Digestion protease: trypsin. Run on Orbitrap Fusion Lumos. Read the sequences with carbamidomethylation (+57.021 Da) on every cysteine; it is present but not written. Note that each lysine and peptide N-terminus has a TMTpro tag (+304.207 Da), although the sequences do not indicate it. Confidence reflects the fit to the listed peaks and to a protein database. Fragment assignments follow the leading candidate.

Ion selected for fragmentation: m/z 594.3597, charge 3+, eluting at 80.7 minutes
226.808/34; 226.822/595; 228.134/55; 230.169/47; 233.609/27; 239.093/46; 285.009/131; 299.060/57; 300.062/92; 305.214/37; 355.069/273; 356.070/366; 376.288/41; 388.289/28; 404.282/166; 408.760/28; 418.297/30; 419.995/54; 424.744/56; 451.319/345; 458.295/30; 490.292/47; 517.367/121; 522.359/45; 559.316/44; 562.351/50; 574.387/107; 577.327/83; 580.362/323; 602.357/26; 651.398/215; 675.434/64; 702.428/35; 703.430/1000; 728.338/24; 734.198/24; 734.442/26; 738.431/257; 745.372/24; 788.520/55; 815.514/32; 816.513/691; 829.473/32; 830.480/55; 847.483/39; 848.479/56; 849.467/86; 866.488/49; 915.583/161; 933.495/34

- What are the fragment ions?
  {"451.319": "y1", "580.362": "y2", "651.398": "y3", "738.431": "y4", "866.488": "y5", "404.282": "b1", "517.367": "b2", "574.387": "b3", "703.430": "b4", "816.513": "b5", "915.583": "b6", "562.351": "y2-H2O", "848.479": "y5-H2O", "849.467": "y5-NH3", "424.744": "y5-H2O++", "376.288": "a1", "675.434": "a4", "788.520": "a5", "228.134": "int(VQ)", "305.214": "tag ion"}

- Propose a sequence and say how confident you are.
  1. VLGEIVQSAQ[+0.9840]K (confidence 0.99)

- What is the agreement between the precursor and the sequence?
  The m/z should be 594.3603 in theory, so the error is -1.1 ppm.

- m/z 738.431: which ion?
  The peak at m/z 738.431 is the ion y4, which here means the last 4 residues (SAQK), charge 1+.

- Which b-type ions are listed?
  b1, b2, b3, b4, b5 and b6.

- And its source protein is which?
  Putative methyl accepting chemotaxis protein (Bd1340, Q6MNB9), residues 394 to 404.